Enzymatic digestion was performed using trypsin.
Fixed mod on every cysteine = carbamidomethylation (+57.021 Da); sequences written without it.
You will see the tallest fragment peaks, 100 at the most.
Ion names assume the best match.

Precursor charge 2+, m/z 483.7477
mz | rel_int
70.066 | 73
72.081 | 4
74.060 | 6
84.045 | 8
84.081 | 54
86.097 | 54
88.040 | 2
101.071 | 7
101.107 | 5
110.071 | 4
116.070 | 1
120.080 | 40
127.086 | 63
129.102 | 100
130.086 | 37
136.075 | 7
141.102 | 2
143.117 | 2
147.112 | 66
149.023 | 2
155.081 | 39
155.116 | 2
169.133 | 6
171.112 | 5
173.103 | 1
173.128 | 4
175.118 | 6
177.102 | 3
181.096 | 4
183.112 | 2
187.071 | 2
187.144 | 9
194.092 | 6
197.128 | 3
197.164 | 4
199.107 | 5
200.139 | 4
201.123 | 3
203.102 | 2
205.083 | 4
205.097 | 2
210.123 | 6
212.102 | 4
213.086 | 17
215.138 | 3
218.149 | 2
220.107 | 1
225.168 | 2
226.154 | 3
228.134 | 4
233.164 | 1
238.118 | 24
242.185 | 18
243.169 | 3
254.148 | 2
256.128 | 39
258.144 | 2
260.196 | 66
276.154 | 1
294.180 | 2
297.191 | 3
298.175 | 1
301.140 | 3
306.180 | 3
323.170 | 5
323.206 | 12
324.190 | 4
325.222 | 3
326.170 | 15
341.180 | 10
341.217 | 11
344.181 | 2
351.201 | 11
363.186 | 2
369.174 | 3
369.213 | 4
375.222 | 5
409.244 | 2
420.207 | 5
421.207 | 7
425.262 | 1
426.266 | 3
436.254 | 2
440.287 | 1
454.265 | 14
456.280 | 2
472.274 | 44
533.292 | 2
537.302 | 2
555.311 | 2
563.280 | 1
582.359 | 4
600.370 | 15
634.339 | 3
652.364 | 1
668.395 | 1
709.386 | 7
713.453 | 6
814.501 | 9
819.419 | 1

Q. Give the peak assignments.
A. 74.060 is imm. T, 84.045 is imm. E-H2O, 84.081 is imm. K-NH3, 86.097 is imm. L/I, 101.071 is imm. Q, 101.107 is imm. K, 120.080 is imm. F, 129.102 is y1-H2O, 130.086 is y1-NH3, 147.112 is y1, 177.102 is a2, 205.097 is b2, 258.144 is y2-H2O, 276.154 is y2, 363.186 is y3, 420.207 is y4, 533.292 is y5, 634.339 is y6, 819.419 is y8

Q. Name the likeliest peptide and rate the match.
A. FGQTLGSEK, probability 0.99

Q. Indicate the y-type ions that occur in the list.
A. y1, y2, y3, y4, y5, y6 and y8.